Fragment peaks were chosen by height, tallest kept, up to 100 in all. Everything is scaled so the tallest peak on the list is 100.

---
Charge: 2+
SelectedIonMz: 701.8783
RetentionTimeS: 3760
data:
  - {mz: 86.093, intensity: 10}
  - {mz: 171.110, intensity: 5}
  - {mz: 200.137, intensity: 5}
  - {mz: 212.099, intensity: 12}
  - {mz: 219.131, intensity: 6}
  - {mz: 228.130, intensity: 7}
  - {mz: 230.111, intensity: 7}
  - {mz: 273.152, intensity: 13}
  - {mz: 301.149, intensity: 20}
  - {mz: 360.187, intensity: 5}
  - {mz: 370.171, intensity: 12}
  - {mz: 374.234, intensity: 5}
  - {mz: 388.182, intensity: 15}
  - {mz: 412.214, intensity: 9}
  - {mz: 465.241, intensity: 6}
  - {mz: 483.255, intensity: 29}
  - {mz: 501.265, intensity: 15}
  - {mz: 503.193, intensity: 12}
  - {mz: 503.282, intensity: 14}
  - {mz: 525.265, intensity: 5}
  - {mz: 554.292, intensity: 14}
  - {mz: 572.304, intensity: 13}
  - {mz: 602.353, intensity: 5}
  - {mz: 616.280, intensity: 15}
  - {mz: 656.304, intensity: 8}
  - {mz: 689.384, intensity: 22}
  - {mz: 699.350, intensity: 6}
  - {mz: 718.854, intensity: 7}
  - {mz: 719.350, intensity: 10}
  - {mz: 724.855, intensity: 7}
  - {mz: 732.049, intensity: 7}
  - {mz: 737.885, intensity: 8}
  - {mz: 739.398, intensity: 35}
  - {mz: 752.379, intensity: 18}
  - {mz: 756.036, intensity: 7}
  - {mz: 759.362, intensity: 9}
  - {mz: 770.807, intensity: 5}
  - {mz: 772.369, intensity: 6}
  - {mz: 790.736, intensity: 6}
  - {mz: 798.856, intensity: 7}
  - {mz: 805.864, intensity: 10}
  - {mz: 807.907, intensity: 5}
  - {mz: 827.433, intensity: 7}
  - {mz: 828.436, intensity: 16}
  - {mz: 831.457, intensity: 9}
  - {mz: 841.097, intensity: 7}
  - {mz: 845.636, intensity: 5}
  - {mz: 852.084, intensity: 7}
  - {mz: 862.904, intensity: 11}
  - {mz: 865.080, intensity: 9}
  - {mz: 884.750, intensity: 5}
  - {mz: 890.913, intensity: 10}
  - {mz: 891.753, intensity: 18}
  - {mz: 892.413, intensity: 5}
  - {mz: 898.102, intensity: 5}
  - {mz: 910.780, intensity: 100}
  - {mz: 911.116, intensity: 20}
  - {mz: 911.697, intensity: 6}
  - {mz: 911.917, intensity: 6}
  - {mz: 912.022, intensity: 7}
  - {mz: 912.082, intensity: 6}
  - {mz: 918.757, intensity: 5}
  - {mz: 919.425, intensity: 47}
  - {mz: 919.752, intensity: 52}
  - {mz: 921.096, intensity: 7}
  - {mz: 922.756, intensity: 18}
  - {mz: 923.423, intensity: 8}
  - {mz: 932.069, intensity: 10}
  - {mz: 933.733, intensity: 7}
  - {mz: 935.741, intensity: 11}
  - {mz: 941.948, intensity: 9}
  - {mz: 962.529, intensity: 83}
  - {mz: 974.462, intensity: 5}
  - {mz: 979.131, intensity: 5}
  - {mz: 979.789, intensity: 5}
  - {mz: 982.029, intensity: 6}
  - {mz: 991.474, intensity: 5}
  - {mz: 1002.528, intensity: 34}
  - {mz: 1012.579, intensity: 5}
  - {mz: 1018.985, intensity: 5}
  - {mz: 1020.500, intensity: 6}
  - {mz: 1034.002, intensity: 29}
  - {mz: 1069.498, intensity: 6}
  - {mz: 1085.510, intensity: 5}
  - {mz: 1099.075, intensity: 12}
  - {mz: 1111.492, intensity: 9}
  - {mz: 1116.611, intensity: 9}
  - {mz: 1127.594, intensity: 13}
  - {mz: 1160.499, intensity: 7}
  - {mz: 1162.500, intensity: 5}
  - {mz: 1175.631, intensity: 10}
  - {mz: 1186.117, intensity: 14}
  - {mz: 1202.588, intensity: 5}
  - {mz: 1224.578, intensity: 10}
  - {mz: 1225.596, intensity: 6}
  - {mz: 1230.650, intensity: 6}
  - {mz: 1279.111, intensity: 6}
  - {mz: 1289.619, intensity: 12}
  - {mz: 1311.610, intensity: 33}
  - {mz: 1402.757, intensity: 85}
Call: INYALDILQDPK 90%
Mods: none | Precursor mass error: -5.9 ppm | Intensity explained: 10% | Bond coverage: 3 of 11
Fragment ions: 828.436 = y7 | 1012.579 = y9 | 1175.631 = y10 | 228.130 = b2 | 200.137 = a2 | 1402.757 = prec

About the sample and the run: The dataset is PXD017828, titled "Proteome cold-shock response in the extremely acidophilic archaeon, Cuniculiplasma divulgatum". organism=Cuniculiplasma divulgatum. Sample details: strain: S5 (JCM 30642T); material: cells; medium: modified DSMZ medium 88. Proteins were digested with trypsin.